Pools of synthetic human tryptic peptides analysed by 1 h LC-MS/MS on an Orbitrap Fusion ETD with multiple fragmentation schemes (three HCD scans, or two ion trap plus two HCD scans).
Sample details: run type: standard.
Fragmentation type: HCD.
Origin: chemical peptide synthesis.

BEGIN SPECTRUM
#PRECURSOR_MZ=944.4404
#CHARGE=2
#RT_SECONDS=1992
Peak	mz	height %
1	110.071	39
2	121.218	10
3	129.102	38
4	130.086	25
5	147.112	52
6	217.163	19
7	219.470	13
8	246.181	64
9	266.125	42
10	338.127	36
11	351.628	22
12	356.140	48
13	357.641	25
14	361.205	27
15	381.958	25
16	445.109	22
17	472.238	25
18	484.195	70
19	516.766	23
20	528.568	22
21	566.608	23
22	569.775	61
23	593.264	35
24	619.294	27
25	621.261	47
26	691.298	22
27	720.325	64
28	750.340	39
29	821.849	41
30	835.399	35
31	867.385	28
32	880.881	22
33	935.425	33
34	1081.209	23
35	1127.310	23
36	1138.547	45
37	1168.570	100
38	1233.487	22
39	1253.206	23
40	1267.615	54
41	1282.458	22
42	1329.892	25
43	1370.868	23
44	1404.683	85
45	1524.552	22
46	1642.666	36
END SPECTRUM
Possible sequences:
1) MSHQHVFSLAMEEDVK [near certain, 99%]
Formula: C81H126N22O26S2
Error: +0.4 ppm
Bond coverage: 11 of 15
Neutral mass: 1886.866 Da
Order not shown by the fragments: M1-S2, S8-A10
Labelled peaks: 147.112 -> y1; 246.181 -> y2; 361.205 -> y3; 619.294 -> y5; 750.340 -> y6; 1168.570 -> y10; 1267.615 -> y11; 1404.683 -> y12; 835.399 -> y14²⁺; 356.140 -> b3; 484.195 -> b4; 621.261 -> b5; 720.325 -> b6; 867.385 -> b7; 1138.547 -> b10; 569.775 -> b10²⁺; 1642.666 -> b14; 821.849 -> b14²⁺; 129.102 -> y1-H2O; 130.086 -> y1-NH3; 472.238 -> y4-H2O; 338.127 -> b3-H2O; 691.298 -> b12-NH3²⁺; 593.264 -> a5; 935.425 -> precursor-H2O²⁺; 266.125 -> int(HQ); 110.071 -> immonium H